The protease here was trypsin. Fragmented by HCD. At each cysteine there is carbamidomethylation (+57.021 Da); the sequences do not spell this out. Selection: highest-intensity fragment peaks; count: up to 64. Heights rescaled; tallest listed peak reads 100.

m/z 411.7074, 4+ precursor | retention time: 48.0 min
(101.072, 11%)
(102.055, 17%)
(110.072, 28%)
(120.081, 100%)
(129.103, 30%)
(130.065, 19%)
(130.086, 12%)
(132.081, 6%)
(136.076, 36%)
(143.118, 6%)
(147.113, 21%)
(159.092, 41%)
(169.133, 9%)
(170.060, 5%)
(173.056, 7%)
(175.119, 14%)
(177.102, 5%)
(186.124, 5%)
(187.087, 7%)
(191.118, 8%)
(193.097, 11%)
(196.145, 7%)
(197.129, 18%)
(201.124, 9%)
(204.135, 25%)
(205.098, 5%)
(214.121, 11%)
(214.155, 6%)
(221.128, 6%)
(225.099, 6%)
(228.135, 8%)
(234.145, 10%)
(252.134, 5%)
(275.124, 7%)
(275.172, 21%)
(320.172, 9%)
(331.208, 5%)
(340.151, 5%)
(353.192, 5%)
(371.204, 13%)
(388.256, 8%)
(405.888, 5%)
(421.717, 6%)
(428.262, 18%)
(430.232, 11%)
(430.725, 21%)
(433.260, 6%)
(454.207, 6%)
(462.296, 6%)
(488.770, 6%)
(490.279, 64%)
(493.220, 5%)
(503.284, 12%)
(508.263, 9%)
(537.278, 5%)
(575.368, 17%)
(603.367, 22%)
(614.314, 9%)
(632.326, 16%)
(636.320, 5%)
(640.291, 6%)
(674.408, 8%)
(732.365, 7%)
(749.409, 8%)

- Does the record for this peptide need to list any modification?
  Nope.

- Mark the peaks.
  m/z 147.113: y1 +K
m/z 234.145: y2 +S
m/z 371.204: y3 +H
m/z 508.263: y4 +H
m/z 636.320: y5 +Q
m/z 749.409: y6 +L
m/z 488.770: y8(2+) +VQ
m/z 205.098: b2 +FG
m/z 129.103: y1-H2O
m/z 130.086: y1-NH3
m/z 353.192: y3-H2O
m/z 430.232: y7-H2O(2+)
m/z 430.725: y7-NH3(2+)
m/z 187.087: b2-H2O
m/z 177.102: a2
m/z 225.099: int(HS)
m/z 228.135: int(VQ)
m/z 275.124: int(HH)
m/z 101.072: imm Q
m/z 110.072: imm H
m/z 120.081: imm F
m/z 136.076: imm Y
m/z 159.092: imm W

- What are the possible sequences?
  1. FGYGGWVQLQHHSK: 99%

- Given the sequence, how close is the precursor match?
  The calculated m/z comes out at 411.7074, for an error of 0.0 ppm.

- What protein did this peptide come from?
  2-amino-3-carboxymuconate-6-semialdehyde decarboxylase (ACMSD, Q8TDX5), residues 21 to 34.

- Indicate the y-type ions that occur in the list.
  y1, y2, y3, y4, y5, y6 and y8.

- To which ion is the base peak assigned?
  The signal at m/z 120.081 is annotated imm F: the immonium ion of phenylalanine.